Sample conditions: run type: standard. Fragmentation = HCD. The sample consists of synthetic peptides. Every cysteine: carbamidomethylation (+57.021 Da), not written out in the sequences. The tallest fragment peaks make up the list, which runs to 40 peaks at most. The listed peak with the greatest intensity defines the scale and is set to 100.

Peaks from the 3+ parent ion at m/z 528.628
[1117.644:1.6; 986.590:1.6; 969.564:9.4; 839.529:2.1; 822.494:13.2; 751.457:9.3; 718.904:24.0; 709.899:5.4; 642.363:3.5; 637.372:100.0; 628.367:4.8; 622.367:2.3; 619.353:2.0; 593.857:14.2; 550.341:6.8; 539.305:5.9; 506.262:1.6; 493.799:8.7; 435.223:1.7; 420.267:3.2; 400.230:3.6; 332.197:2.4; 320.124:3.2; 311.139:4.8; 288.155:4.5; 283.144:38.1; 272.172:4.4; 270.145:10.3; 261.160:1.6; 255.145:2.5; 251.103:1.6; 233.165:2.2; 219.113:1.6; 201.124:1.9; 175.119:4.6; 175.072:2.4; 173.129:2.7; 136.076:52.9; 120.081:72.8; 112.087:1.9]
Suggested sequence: FYSSLFALVRQPR
Probability correct: 0.99
Molecular formula: C75H114N20O18 | Monoisotopic mass: 1582.8620 Da | Explained intensity: 97% | Observed mass: 1582.862 Da | Order not fixed by the main ion series: A7-R10
Matched peaks: R-NH3 immonium 112.087, F immonium 120.081, Y immonium 136.076, int SL-CO 173.129, int SS 175.072, y1 175.119, int SL 201.124, int FA 219.113, int LF-CO 233.165, int YS 251.103, y2-NH3 255.145, int LF 261.160, int SSL-H2O 270.145, y2 272.172, a2 283.144, int SSL 288.155, b2 311.139, int LFA 332.197, y3 400.230, y7++ 420.267, int SSLF 435.223, y8++ 493.799, y4-NH3 539.305, y9++ 550.341, y10++ 593.857, y11-H2O++ 628.367, y11++ 637.372, y12-H2O++ 709.899, y12++ 718.904, y6-NH3 751.457, y7-NH3 822.494, y7 839.529, y8-NH3 969.564, y8 986.590